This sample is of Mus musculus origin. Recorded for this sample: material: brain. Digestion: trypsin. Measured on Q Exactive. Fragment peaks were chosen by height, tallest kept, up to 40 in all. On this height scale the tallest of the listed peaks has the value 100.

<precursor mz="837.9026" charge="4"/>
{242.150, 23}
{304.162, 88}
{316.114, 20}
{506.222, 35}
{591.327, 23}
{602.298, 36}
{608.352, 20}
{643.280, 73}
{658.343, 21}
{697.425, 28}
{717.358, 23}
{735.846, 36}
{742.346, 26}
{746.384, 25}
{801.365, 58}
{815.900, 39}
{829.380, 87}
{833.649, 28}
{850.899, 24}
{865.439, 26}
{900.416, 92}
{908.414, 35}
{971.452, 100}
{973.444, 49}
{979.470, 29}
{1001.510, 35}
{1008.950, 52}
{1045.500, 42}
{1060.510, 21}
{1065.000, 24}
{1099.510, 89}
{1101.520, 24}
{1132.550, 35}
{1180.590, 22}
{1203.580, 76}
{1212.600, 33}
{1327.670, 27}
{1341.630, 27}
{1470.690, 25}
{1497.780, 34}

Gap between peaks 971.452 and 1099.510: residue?
The observed gap, 128.058, agrees with the residue mass of glutamine (Q), 128.059.

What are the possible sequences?
QSPTPVLHSAMALAEDVMEELQAASVHSDER [high, 99%]

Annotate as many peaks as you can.
304.16 → y2
506.22 → y4
643.28 → y5
742.35 → y6
829.38 → y7
900.42 → y8
971.45 → y9
1099.51 → y10
1212.60 → y11
1341.63 → y12
1470.69 → y13
735.85 → y13^2
801.37 → y14^2
850.90 → y15^2
908.41 → y16^2
1065.00 → y19^2
1001.51 → b10-NH3
1132.55 → b11-NH3
1203.58 → b12-NH3
602.30 → b12-NH3^2
658.34 → b13-H2O^2
815.90 → b16-H2O^2
865.44 → b17-H2O^2
833.65 → p-NH3^4
242.15 → int(LQ)
316.11 → int(AED)

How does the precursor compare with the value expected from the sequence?
The calculated value is m/z 837.9013, and the resulting error is +1.5 ppm.

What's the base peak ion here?
The identity of the m/z 971.452 peak is y9: the last 9 residues (AASVHSDER), charge 1+.

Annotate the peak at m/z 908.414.
You are looking at y16^2 at m/z 908.414, which corresponds to the last 16 residues (DVMEELQAASVHSDER), charge 2+.